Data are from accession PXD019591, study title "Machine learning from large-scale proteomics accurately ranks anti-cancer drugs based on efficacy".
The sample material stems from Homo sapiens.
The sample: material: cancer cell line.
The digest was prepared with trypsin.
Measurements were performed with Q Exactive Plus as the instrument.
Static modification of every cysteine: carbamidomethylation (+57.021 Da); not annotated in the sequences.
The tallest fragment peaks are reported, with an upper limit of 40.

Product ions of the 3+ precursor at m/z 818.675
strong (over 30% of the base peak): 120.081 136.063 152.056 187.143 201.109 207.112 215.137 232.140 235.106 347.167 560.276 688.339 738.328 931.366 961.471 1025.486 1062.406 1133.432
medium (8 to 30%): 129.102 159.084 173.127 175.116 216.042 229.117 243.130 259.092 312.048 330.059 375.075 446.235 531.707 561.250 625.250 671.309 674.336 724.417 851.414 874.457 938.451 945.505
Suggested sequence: SFLGCQLADAEEAMY(ph)QNVDGR - 0.99
Modified residues: phosphorylation on Y15
Molecular formula: C99H153N28O39PS2
Share of listed intensity explained: 50%
Protein match: Receptor-type tyrosine-protein kinase FLT3 (FLT3, P36888)
Location: 941-961
Precursor neutral mass: 2453.003 Da
Cleavage: one end was not made by the enzyme
Residues the ladder does not order: S1-F2, L3-E12
Peak identities: 120.081 is Imm-F; 175.116 is y1; 207.112 is a2; 216.042 is Imm-Y(ph); 232.140 is y2; 235.106 is b2; 259.092 is EE internal; 347.167 is y3; 375.075 is MY(ph) internal; 446.235 is y4; 531.707 is y8^2; 560.276 is y5; 671.309 is y6-NH3; 688.339 is y6; 931.366 is y7; 1062.406 is y8; 1133.432 is y9